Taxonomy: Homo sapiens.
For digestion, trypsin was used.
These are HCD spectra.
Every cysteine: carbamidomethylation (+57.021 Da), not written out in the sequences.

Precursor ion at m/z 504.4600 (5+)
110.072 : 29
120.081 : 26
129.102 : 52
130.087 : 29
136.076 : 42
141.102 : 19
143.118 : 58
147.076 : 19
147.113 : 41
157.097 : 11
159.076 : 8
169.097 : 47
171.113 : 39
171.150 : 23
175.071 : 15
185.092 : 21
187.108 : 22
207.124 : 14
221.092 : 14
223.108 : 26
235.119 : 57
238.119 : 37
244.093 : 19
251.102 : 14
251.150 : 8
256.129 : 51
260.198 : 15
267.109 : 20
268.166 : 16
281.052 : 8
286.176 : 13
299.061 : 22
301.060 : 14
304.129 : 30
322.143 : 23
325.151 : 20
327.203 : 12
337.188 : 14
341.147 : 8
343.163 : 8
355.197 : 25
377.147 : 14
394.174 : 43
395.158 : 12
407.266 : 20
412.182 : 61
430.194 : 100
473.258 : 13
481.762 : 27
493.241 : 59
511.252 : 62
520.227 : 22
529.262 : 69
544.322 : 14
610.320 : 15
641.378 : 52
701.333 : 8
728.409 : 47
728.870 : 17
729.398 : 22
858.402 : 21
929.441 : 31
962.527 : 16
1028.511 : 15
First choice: SSSPAVVASYLHEVQ(+0.98)PHSPHFLK
Confidence: 0.98
Alternatives: none found
Formula: C115H172N30O34; Mass error: -0.6 ppm; Source protein: KN motif and ankyrin repeat domain-containing protein 4 (KANK4, Q5T7N3); Location: 792-814; Measured neutral mass: 2517.264 Da
Annotated peaks: 430.194: b5 | 529.262: b6 | 511.252: b6-H2O | 412.182: b5-H2O | 143.118: int AV-CO | 235.119: int PH | 129.102: y1-H2O | 641.378: y5 | 256.129: int SPA | 728.409: y6 | 169.097: int PA | 136.076: imm. Y | 147.113: y1 | 171.113: int AV | 238.119: int SPA-H2O | 304.129: int ASY-H2O | 110.072: imm. H | 130.087: y1-NH3 | 481.762: y8++ | 223.108: int SY-CO | 120.081: imm. F | 355.197: int SPAV | 322.143: int ASY | 185.092: int SP | 267.109: int HE | 407.266: y3 | 244.093: b3-H2O | 147.076: a2 | 141.102: int PA-CO | 728.870: y12++ | 962.527: y8 | 268.166: int PAV | 175.071: b2 | 260.198: y2 | 610.320: b7-H2O | 207.124: int PH-CO | 251.102: int SY | 544.322: y4 | 157.097: int SP-CO | 251.150: int LH | 343.163: int SSPA | 341.147: b4-H2O | 159.076: int AS